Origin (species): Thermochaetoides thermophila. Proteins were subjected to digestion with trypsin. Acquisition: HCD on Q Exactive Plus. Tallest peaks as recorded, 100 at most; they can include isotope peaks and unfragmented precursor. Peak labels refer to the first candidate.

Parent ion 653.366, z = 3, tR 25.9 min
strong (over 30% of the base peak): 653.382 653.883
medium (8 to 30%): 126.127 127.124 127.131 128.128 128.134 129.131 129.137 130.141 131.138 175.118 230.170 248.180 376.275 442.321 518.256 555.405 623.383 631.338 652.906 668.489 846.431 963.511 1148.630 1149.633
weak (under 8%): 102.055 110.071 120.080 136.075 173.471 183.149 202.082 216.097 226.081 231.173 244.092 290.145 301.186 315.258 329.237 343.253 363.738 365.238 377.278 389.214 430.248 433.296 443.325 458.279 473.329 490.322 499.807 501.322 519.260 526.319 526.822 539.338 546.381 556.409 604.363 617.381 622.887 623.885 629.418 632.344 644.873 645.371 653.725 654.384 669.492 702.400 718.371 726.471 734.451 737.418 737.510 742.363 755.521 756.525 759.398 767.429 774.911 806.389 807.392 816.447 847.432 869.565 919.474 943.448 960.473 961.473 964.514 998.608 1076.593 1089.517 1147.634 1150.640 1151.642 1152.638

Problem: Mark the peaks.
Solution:
- b3, 555.405
- cleaved tag, 230.170
- b4, 668.489
- reporter ion, 129.137
- reporter ion, 128.134
- reporter ion, 130.141
- reporter ion, 131.138
- reporter ion, 128.128
- reporter ion, 129.131
- y4, 518.256
- reporter ion, 127.131
- y5, 631.338
- reporter ion, 127.124
- reporter ion, 126.127
- y1, 175.118
- b2, 442.321
- y7, 846.431
- b5, 755.521
- y8, 960.473
- b3 13C, 556.409
- y3, 389.214
- b1, 329.237
- b4 13C, 669.492
- y6, 759.398
- b5-H2O, 737.510
- b6, 869.565
- y8 13C, 961.473
- y5 13C, 632.344
- y7 13C, 847.432
- b7, 998.608
- y2, 290.145
- y8-NH3, 943.448
- y4 13C, 519.260
- b2 13C, 443.325
- b5 13C, 756.525
- y9, 1089.517
- imm. E, 102.055
- cleaved tag 13C, 231.173

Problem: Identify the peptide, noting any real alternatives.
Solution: [TMT6plex]-VILLSNENSQIEVDR
P(correct): 0.90

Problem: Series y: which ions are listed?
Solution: y1, y2, y3, y4, y5, y6, y7, y8 and y9.

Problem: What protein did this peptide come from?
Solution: E3 ubiquitin ligase complex SCF subunit (CTHT_0027110, G0S6W5, Chaetomium thermophilum), residues 9 to 23.

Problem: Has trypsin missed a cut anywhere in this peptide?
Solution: Missed sites: 0.

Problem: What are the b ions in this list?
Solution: b1, b2, b3, b4, b5, b6 and b7.